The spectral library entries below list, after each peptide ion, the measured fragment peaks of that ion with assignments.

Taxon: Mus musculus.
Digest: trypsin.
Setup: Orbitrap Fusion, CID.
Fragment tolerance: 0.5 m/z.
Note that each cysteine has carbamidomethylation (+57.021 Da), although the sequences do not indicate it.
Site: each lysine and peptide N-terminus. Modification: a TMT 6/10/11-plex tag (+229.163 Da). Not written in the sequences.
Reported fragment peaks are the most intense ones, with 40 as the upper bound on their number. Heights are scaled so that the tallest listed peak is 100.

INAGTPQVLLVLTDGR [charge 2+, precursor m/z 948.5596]
[343.42,17%] b1,[457.44,14%] b2,[500.44,12%] a3,[528.51,12%] b3,[562.52,10%],[585.57,15%] b4,[619.00,11%],[642.53,11%] y6-H2O,[658.62,15%] a5,[660.71,10%] y6
[668.61,8%] b5-H2O,[686.53,42%] b5,[886.67,12%] y8,[889.43,10%],[904.32,9%],[911.68,15%] b7,[912.83,10%] b7 iso1,[916.75,9%],[917.62,9%],[926.66,32%]
[927.46,19%],[931.06,15%],[932.48,23%],[939.75,42%] precursor-H2O++,[1010.84,14%] b8,[1123.81,16%] b9,[1210.86,100%] y11,[1236.94,18%] b10,[1311.90,12%] y12,[1336.05,29%] b11
[1369.07,36%] y13,[1440.00,23%] y14,[1449.10,13%] b12,[1554.03,42%] y15,[1555.06,15%] y15 iso1,[1647.10,8%] b14-H2O,[1665.11,43%] b14,[1738.26,9%],[1739.30,11%],[1742.19,10%]
Match confidence: 99%